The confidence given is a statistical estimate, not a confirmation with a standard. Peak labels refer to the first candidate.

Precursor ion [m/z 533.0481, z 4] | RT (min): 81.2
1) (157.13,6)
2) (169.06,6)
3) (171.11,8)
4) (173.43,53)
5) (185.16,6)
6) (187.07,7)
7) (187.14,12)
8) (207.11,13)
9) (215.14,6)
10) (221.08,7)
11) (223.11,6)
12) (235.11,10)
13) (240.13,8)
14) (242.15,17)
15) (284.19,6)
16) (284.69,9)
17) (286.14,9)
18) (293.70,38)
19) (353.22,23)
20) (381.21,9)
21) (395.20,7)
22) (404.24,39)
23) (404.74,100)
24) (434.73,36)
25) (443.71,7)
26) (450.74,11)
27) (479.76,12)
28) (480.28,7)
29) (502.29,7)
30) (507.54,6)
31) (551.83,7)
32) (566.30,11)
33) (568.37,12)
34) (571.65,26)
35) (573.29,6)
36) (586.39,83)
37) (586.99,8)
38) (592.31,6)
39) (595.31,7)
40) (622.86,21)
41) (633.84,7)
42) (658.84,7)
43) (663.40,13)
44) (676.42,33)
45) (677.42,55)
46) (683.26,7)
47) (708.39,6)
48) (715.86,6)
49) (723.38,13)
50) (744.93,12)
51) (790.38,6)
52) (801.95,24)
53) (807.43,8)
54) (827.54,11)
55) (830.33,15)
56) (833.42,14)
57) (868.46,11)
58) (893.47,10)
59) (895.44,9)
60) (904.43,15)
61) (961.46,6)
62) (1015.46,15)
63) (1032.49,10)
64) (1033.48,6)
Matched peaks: 586.39: y5; 293.70: y5^2+; 827.54: y8; 663.40: y12^2+; 744.93: y13^2+; 801.95: y14^2+; 187.07: b2; 286.14: b3; 715.86: b13^2+; 284.69: y5-H2O^2+; 169.06: b2-H2O; 381.21: b4-H2O; 242.15: internal GAI
Best hit: EGVIQNYNRIDGAIPTIKK (90%)
PTMs: none
Calculated mass: 2128.1641 Da
Mass error: -0.4 ppm
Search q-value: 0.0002
Observed mass: 2128.163 Da
Order not shown by the fragments: E1-G2, I4-Q5, N8-D11, G12-A13, P15-K19

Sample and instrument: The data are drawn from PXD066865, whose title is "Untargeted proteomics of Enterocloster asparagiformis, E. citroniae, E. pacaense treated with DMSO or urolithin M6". Conditions of this sample: material: cell lysate; treatment: vehicle (DMSO); time: 4 h. Peptides were generated by digestion with trypsin. Data were collected on Orbitrap Fusion.